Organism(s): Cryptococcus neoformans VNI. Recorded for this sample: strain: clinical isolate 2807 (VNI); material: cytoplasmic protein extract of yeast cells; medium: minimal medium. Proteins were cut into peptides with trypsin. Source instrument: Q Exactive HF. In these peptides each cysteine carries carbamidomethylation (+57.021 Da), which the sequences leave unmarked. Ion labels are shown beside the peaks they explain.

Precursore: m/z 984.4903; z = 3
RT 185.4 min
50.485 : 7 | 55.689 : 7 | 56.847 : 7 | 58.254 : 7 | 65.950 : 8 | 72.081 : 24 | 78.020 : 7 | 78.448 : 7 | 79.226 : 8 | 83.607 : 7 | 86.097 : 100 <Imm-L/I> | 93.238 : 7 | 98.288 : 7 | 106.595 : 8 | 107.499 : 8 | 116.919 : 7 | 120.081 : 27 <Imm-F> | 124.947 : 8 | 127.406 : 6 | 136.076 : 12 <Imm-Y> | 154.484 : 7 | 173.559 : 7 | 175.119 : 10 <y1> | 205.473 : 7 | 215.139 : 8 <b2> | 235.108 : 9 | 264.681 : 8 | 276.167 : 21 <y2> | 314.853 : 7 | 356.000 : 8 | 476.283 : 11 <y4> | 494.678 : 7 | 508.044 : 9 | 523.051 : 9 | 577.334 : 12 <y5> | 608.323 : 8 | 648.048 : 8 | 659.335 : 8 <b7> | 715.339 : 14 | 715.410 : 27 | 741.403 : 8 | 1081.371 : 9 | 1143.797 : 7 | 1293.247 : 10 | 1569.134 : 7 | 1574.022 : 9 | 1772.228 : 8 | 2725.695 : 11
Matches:
1) TLSSAAQTSIEIDSLFDGIDFYTSITR	60%
Precursor neutral mass: 2950.449 Da